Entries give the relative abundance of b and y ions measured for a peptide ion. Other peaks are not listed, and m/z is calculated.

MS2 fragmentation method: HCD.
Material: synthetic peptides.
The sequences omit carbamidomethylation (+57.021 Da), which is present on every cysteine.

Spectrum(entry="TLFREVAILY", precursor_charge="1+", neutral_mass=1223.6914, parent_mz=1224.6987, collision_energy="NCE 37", mz_values=np.array([215.14, 362.21, 518.31, 647.35, 746.42, 817.46]), intensity_values=np.array([1000, 278, 579, 467, 292, 361]), ann=["b2", "b3", "b4", "b5", "b6", "b7"])

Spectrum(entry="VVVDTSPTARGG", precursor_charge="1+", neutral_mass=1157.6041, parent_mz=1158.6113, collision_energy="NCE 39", mz_values=np.array([199.14, 289.16, 298.21, 360.20, 413.24, 514.29, 558.30, 601.32, 645.33, 746.38, 861.41]), intensity_values=np.array([506, 82, 76, 110, 83, 49, 209, 42, 186, 1000, 41]), ann=["b2", "y3", "b3", "y4", "b4", "b5", "y6", "b6", "y7", "y8", "y9"])

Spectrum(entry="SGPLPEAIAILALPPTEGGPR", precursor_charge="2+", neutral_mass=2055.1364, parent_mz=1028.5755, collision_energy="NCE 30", mz_values=np.array([242.11, 355.20, 386.21, 581.29, 652.33, 765.41, 810.41, 836.45, 923.49, 949.54, 994.53, 1062.62, 1107.62, 1133.66, 1220.70, 1246.74, 1291.74, 1404.82, 1475.86, 1701.95]), intensity_values=np.array([156, 45, 63, 29, 69, 85, 1000, 81, 233, 126, 344, 63, 266, 96, 173, 43, 206, 79, 49, 99]), ann=["b3", "b4", "y4", "b6", "b7", "b8", "y8", "b9", "y9", "b10", "y10", "b11", "y11", "b12", "y12", "b13", "y13", "y14", "y15", "y17"])

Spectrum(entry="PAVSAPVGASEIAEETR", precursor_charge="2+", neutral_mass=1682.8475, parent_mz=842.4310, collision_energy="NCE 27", mz_values=np.array([169.10, 175.12, 268.17, 276.17, 355.20, 405.21, 426.23, 523.29, 534.25, 581.29, 605.29, 622.36, 629.82, 665.34, 679.38, 708.85, 718.37, 750.41, 758.39, 793.90, 837.45, 847.42, 934.45, 966.49, 1005.48, 1062.51, 1079.57, 1150.61, 1161.57, 1258.63, 1279.65, 1329.66, 1408.70, 1416.70, 1509.74, 1515.76, 1586.80]), intensity_values=np.array([215, 11, 208, 38, 103, 25, 267, 24, 19, 1, 41, 38, 168, 63, 12, 8, 26, 20, 27, 6, 6, 21, 77, 7, 43, 156, 10, 5, 45, 1000, 5, 96, 7, 186, 2, 37, 9]), ann=["b2", "y1", "b3", "y2", "b4", "y3", "b5", "b6", "y4", "y11^2+", "y5", "b7", "y12^2+", "y13^2+", "b8", "y14^2+", "y6", "b9", "y15^2+", "y16^2+", "b10", "y7", "y8", "b11", "y9", "y10", "b12", "b13", "y11", "y12", "b14", "y13", "b15", "y14", "b16", "y15", "y16"])

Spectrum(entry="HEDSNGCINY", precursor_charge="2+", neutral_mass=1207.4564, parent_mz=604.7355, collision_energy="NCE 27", mz_values=np.array([182.08, 267.11, 296.12, 320.62, 382.14, 400.64, 409.21, 457.18, 469.17, 569.24, 583.21, 640.23, 800.26, 913.35, 1027.39]), intensity_values=np.array([441, 84, 572, 254, 49, 130, 64, 35, 51, 13, 135, 271, 1000, 585, 249]), ann=["y1", "b2", "y2", "b6^2+", "b3", "b7^2+", "y3", "b8^2+", "b4", "y4", "b5", "b6", "b7", "b8", "b9"])

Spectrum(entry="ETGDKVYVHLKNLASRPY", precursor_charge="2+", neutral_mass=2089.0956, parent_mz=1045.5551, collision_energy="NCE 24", mz_values=np.array([435.24, 522.27, 531.24, 593.30, 630.31, 706.39, 780.44, 793.37, 820.43, 844.49, 892.44, 906.49, 930.51, 948.53, 981.03, 1029.50, 1061.61, 1142.58, 1198.67, 1270.68, 1297.74, 1460.80, 1559.87]), intensity_values=np.array([73, 79, 84, 131, 292, 88, 96, 165, 184, 1000, 297, 599, 206, 226, 314, 131, 237, 184, 524, 139, 297, 274, 114]), ann=["y3", "y4", "b5", "y5", "b6", "y6", "y13^2+", "b7", "y7", "y14^2+", "b8", "b16^2+", "y16^2+", "y8", "y17^2+", "b9", "y9", "b10", "y10", "b11", "y11", "y12", "y13"])

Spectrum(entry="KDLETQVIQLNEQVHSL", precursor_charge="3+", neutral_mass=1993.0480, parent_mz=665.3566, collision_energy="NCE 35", mz_values=np.array([110.07, 132.10, 219.13, 228.13, 244.13, 356.19, 357.21, 358.18, 407.72, 455.26, 464.26, 486.26, 583.32, 587.30, 712.36, 715.36, 814.43, 826.41, 927.51, 939.49, 1055.57, 1067.55, 1180.63]), intensity_values=np.array([203, 99, 46, 97, 82, 714, 81, 67, 73, 168, 33, 157, 117, 119, 164, 684, 1000, 323, 297, 274, 120, 125, 29]), ann=["immonium H", "y1", "y2", "y4^2+", "b2", "y3", "b3", "b6^2+", "b7^2+", "y4", "b8^2+", "b4", "y5", "b5", "y6", "b6", "b7", "y7", "b8", "y8", "b9", "y9", "y10"])

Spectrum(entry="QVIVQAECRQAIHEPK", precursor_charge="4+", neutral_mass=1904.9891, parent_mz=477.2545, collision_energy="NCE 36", mz_values=np.array([147.11, 228.13, 244.17, 255.64, 341.22, 373.21, 380.20, 440.29, 510.27, 569.79, 623.35, 634.31, 669.83, 694.39, 733.86, 783.40]), intensity_values=np.array([209, 168, 1000, 57, 48, 41, 78, 17, 145, 99, 19, 154, 282, 14, 177, 75]), ann=["y1", "b2", "y2", "y4^2+", "b3", "y3", "y9^3+", "b4", "y4", "y9^2+", "y5", "y10^2+", "y11^2+", "y6", "y12^2+", "y13^2+"])

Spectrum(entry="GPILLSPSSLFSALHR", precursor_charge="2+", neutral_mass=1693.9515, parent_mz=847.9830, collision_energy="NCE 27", mz_values=np.array([155.08, 175.12, 268.17, 312.18, 381.25, 425.26, 494.33, 496.30, 557.80, 581.37, 583.33, 601.32, 657.86, 678.42, 714.40, 730.40, 765.45, 770.95, 843.48, 852.48, 930.52, 965.57, 1017.55, 1112.64, 1114.60, 1201.63, 1270.70, 1314.72, 1383.79, 1427.80, 1520.85, 1540.88]), intensity_values=np.array([86, 45, 267, 49, 320, 37, 271, 22, 77, 221, 51, 107, 53, 11, 150, 69, 7, 8, 31, 9, 35, 14, 41, 11, 1000, 845, 5, 319, 8, 74, 17, 16]), ann=["b2", "y1", "b3", "y2", "b4", "y3", "b5", "y4", "y10^2+", "b6", "y5", "y11^2+", "y12^2+", "b7", "y13^2+", "y6", "b8", "y14^2+", "y7", "b9", "y8", "b10", "y9", "b11", "y10", "y11", "b13", "y12", "b14", "y13", "b15", "y14"])

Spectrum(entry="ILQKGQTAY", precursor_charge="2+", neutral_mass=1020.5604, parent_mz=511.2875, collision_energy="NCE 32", mz_values=np.array([182.08, 227.18, 253.12, 334.71, 354.17, 355.23, 385.23, 420.75, 454.75, 482.22, 483.33, 540.35, 667.34, 668.41, 769.46, 795.40, 840.49, 908.48]), intensity_values=np.array([1000, 504, 302, 20, 49, 104, 81, 16, 31, 19, 28, 33, 314, 97, 203, 445, 130, 299]), ann=["y1", "b2", "y2", "b6^2+", "y3", "b3", "b7^2+", "b8^2+", "y8^2+", "y4", "b4", "b5", "y6", "b6", "b7", "y7", "b8", "y8"])

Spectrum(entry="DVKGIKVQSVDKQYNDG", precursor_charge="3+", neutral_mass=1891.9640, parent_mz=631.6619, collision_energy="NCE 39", mz_values=np.array([191.07, 215.10, 305.11, 343.20, 370.74, 400.22, 468.17, 478.28, 513.30, 527.82, 585.33, 596.23, 641.40, 649.38, 690.84, 713.41, 724.33, 740.47, 794.94, 839.35, 839.94, 868.53, 938.42, 955.56, 1025.45, 1054.63, 1169.65, 1252.58]), intensity_values=np.array([651, 488, 257, 260, 71, 1000, 86, 208, 776, 97, 238, 125, 175, 132, 67, 147, 203, 142, 58, 234, 88, 64, 42, 359, 141, 67, 98, 48]), ann=["y2", "b2", "y3", "b3", "b7^2+", "b4", "y4", "b9^2+", "b5", "b10^2+", "b11^2+", "y5", "b6", "b12^2+", "y12^2+", "b13^2+", "y6", "b7", "b14^2+", "y7", "y15^2+", "b8", "y8", "b9", "y9", "b10", "b11", "y11"])